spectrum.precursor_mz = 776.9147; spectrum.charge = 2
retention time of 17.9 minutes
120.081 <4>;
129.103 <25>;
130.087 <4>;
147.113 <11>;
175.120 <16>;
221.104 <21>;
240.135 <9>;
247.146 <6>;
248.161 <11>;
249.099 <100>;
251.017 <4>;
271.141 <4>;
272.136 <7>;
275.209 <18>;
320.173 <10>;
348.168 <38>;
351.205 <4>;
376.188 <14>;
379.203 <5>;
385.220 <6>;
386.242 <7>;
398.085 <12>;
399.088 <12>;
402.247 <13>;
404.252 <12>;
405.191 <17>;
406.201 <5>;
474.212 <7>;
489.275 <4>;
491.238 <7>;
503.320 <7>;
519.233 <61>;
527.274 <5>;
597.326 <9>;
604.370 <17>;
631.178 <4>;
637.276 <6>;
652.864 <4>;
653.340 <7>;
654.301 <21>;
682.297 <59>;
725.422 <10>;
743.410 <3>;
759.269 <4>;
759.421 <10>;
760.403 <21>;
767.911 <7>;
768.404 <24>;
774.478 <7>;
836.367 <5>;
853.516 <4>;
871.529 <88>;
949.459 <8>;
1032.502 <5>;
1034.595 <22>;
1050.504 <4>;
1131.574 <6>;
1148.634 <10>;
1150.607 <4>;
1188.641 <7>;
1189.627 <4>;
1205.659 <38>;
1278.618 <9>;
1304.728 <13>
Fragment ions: 147.11 y_1 +K, 275.21 y_2 +K, 404.25 y_3 +E, 503.32 y_4 +V, 604.37 y_5 +T, 774.48 y_7 +GI, 871.53 y_8 +P, 1034.60 y_9 +Y, 1148.63 y_10 +N, 1205.66 y_11 +G, 1304.73 y_12 +V, 652.86 y_12²⁺, 249.10 b_2 +(-17.03)-QH, 348.17 b_3 +V, 405.19 b_4 +G, 519.23 b_5 +N, 682.30 b_6 +Y, 836.37 b_8 +PG, 949.46 b_9 +I, 1050.50 b_10 +T, 1278.62 b_12 +VE, 129.10 y_1-H2O, 130.09 y_1-NH3, 386.24 y_3-H2O, 853.52 y_8-H2O, 1188.64 y_11-NH3, 1032.50 b_10-H2O, 221.10 a_2, 320.17 a_3, 491.24 a_5, 654.30 a_6, 767.91 p-H2O²⁺, 768.40 p-NH3²⁺, 271.14 VGN internal, 597.33 PGITVE internal
Ranked matches:
1. (-17.03)-QHVGNYPGITVEKK	0.99
PTMs: cyclisation to pyroglutamate on the N-terminus; Chemical formula: C70H109N19O21; Precursor error: +6.6 ppm; Intensity explained: 76%; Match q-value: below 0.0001; Protein: Ferrous iron transport protein B (feoB, Q728N2); Residues: 29-42

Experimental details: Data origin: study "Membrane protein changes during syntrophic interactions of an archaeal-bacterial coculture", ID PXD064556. The study covers Nitratidesulfovibrio vulgaris str. Hildenborough and Methanococcus maripaludis S2. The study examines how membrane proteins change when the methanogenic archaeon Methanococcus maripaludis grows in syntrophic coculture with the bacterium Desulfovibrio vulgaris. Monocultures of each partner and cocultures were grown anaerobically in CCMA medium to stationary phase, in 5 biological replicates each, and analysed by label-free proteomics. Sample details: material: whole cells; medium: CCMA medium, anaerobic, 37 °C; time: stationary phase. Proteins were proteolysed with trypsin. Instrument: Orbitrap Exploris 480 (fragmentation by HCD).